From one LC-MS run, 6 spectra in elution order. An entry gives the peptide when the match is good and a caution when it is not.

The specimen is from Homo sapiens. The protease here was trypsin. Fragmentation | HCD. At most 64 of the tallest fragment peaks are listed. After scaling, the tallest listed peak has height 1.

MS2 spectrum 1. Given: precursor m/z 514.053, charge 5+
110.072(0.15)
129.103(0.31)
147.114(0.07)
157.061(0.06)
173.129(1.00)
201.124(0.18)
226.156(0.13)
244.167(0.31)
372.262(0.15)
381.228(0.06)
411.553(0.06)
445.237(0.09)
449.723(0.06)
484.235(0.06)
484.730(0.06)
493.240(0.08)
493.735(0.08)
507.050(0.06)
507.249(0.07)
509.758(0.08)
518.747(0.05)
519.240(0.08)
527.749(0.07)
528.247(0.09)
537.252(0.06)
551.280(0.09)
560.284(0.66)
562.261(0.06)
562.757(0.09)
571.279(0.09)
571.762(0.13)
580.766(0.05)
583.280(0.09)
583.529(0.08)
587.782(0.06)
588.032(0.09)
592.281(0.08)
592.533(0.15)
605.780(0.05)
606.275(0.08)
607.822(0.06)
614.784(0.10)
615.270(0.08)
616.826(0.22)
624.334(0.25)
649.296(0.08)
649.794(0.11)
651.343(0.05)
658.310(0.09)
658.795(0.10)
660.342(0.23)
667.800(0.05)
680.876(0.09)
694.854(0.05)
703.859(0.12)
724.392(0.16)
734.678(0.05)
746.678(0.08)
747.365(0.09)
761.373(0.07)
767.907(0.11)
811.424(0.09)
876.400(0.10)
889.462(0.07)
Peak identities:
110.072: immonium H
129.103: y1-H2O
147.114: y1
173.129: int. SL-CO
201.124: int. SL
226.156: y2-H2O
244.167: y2
381.228: y3
411.553: y10³⁺
445.237: y7²⁺
484.730: b10-H2O²⁺
493.735: b10²⁺
509.758: y8²⁺
528.247: b11-H2O²⁺
537.252: b11²⁺
551.280: y9-H2O²⁺
560.284: y9²⁺
571.762: b12-H2O²⁺
580.766: b12²⁺
607.822: y10-H2O²⁺
616.826: y10²⁺
651.343: y11-H2O²⁺
658.795: b14-H2O²⁺
660.342: y11²⁺
667.800: b14²⁺
694.854: y12-H2O²⁺
703.859: y12²⁺
746.678: y21³⁺
761.373: y6
889.462: y7
Assignment: KSLGSSHSN[+0.9840]SSSSSLTEKDQHHPK
Assignment confidence: 0.70
Competing matches: KSLGSSHSNSSSSSLTEKDQHHPK as its M+1 isotope (0.25)

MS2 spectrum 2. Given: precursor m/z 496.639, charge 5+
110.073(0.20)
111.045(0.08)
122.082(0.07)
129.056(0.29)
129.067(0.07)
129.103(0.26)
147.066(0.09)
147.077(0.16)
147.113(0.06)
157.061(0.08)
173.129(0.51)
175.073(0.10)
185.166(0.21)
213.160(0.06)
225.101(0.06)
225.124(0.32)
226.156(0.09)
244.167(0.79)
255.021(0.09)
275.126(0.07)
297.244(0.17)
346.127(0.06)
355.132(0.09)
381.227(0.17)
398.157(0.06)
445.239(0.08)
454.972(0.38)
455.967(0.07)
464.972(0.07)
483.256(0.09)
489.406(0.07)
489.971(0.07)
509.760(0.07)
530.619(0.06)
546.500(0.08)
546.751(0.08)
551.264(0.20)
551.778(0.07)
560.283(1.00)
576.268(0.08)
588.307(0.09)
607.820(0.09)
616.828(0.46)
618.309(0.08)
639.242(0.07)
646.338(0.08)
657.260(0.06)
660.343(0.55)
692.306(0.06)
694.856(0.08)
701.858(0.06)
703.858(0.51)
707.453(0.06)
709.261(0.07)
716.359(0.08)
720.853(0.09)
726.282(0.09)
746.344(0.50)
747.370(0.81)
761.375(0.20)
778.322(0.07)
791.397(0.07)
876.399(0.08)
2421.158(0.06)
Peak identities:
110.073: immonium H
129.103: y1-H2O
147.077: int. SS-CO
147.113: y1
157.061: int. SS-H2O
175.073: int. SS
225.101: int. SH
225.124: b2-H2O
226.156: y2-H2O
244.167: y2
275.126: int. HH
381.227: y3
445.239: y7²⁺
509.760: y8²⁺
560.283: y9²⁺
607.820: y10-H2O²⁺
616.828: y10²⁺
646.338: y5
660.343: y11²⁺
694.856: y12-H2O²⁺
703.858: y12²⁺
746.344: y21³⁺
747.370: y13²⁺
761.375: y6
Assignment: [+42.0106]-SLGSSHSNSSSSSLTEKDQHHPK
Assignment confidence: 0.99

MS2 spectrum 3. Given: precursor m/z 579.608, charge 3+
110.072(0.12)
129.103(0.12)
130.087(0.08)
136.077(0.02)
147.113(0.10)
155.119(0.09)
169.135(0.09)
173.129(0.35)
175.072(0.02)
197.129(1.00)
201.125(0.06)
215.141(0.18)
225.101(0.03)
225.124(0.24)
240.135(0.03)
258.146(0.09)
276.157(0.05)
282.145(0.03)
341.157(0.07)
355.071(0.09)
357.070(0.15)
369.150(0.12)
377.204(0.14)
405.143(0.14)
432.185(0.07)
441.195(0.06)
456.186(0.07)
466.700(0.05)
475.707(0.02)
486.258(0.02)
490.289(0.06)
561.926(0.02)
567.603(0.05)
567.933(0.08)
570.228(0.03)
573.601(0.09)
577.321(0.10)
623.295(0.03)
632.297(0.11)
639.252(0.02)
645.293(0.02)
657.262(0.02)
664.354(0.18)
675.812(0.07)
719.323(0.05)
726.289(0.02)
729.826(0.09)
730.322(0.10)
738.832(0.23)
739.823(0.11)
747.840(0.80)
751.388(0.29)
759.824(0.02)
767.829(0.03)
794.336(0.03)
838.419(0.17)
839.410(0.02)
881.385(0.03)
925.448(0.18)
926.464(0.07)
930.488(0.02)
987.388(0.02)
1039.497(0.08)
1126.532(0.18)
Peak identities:
110.072: immonium H
129.103: y1-H2O
130.087: y1-NH3
147.113: y1
173.129: int. SL-CO
175.072: int. SS
201.125: int. SL
215.141: a2
225.101: int. SH
225.124: b2-H2O
258.146: y2-H2O
276.157: y2
282.145: b3-H2O
377.204: y3
441.195: b9-H2O²⁺
490.289: y4
573.601: precursor-H2O³⁺
577.321: y5
623.295: y12-H2O²⁺
632.297: y12²⁺
664.354: y6
675.812: y13²⁺
719.323: y14²⁺
738.832: y15-H2O²⁺
747.840: y15²⁺
751.388: y7
838.419: y8
881.385: b9-H2O
925.448: y9
1039.497: y10
1126.532: y11
Assignment: [+42.0106]-SLGSSHSNSSSSSLTEK
Assignment confidence: 0.99

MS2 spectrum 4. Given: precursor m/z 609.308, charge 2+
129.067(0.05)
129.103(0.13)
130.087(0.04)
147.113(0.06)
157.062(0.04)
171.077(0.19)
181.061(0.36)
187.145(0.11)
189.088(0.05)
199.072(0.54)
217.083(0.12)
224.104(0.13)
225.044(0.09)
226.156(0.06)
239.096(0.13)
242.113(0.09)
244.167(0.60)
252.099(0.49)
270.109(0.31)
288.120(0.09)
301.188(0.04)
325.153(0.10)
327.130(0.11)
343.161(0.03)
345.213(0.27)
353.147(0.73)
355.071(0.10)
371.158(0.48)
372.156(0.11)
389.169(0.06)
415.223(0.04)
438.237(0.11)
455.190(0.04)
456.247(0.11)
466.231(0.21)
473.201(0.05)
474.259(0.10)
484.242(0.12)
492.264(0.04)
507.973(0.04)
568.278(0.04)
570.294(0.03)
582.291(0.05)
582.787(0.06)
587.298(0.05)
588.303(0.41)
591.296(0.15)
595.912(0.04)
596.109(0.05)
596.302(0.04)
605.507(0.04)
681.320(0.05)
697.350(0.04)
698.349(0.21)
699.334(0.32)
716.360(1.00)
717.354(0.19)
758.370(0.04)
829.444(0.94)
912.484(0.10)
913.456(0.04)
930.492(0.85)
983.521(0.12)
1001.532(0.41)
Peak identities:
129.103: y1-H2O
130.087: y1-NH3
147.113: y1
189.088: a2
199.072: b2-H2O
217.083: b2
226.156: y2-H2O
244.167: y2
270.109: b3-H2O
288.120: b3
345.213: y3
371.158: b4-H2O
389.169: b4
415.223: y7²⁺
456.247: y4-H2O
473.201: int. QNET
474.259: y4
484.242: b5-H2O
492.264: y9-H2O²⁺
570.294: y5-H2O
588.303: y5
698.349: y6-H2O
699.334: y6-NH3
716.360: y6
829.444: y7
912.484: y8-H2O
930.492: y8
983.521: y9-H2O
1001.532: y9
Assignment: [+42.0106]-SSATIQNETPK
Assignment confidence: 0.99

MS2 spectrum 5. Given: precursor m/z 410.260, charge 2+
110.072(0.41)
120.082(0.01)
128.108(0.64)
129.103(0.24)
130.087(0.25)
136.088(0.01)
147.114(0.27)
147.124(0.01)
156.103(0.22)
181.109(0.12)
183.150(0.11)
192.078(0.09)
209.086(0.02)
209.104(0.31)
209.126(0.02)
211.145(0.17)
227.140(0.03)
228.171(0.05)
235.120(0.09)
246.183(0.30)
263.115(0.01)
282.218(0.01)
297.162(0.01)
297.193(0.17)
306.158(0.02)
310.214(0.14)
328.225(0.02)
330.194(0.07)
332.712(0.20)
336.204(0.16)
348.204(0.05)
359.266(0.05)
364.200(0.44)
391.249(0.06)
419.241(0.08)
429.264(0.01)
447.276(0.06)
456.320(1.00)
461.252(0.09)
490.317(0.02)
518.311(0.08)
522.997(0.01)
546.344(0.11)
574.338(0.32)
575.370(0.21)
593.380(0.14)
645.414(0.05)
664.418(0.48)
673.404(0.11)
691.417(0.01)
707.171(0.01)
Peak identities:
110.072: immonium H
128.108: a1
129.103: y1-H2O
130.087: y1-NH3
147.114: y1
156.103: b1
181.109: int. AH-CO
183.150: int. PI-CO
209.104: int. AH
211.145: int. PI
227.140: b2
228.171: y2-H2O
235.120: int. HP
246.183: y2
297.193: y5²⁺
306.158: int. AHP
310.214: int. PIV
332.712: y6²⁺
336.204: a3
348.204: int. HPI
359.266: y3
364.200: b3
419.241: int. AHPI
447.276: int. HPIV
456.320: y4
461.252: b4
546.344: a5
574.338: b5
593.380: y5
645.414: a6
664.418: y6
673.404: b6
Assignment: [+42.0106]-IAHPIVK
Assignment confidence: 0.99

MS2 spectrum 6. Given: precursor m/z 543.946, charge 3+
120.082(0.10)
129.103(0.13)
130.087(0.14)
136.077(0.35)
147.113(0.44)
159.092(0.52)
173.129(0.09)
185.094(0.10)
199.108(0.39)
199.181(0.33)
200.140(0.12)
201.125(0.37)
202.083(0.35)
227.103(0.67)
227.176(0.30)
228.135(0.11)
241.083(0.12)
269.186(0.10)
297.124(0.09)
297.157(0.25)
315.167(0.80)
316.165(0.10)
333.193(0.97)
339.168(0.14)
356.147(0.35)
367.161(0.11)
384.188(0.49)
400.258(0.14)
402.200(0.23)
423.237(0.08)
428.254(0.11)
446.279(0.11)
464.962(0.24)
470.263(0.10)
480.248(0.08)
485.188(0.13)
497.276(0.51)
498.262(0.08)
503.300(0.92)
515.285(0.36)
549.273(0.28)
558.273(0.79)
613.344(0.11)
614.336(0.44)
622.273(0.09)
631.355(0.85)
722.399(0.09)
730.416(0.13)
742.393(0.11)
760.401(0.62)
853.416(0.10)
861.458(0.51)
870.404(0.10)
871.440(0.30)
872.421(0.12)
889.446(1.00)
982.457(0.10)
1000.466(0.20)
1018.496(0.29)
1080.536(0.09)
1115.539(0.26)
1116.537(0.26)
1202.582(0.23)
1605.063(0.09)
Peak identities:
129.103: y1-H2O
130.087: y1-NH3
147.113: y1
159.092: immonium W
173.129: a2
185.094: int. SP
199.108: int. PE-CO
200.140: int. NL-CO
201.125: b2
202.083: int. SN
227.103: int. PE
228.135: int. NL
297.157: b3-H2O
315.167: b3
316.165: y2-NH3
333.193: y2
356.147: int. PEE
400.258: a4
402.200: int. SNLS
428.254: b4
446.279: y3
485.188: int. PEEE
497.276: b5-H2O
498.262: b5-NH3
503.300: y4
515.285: b5
549.273: y9-H2O²⁺
558.273: y9²⁺
614.336: y5-NH3
631.355: y5
742.393: y6-H2O
760.401: y6
871.440: y7-H2O
872.421: y7-NH3
889.446: y7
1000.466: y8-H2O
1018.496: y8
1115.539: y9
1116.537: y9 M+1
1202.582: y10
Assignment: ISNLSPEEEQGLWK
Assignment confidence: 0.99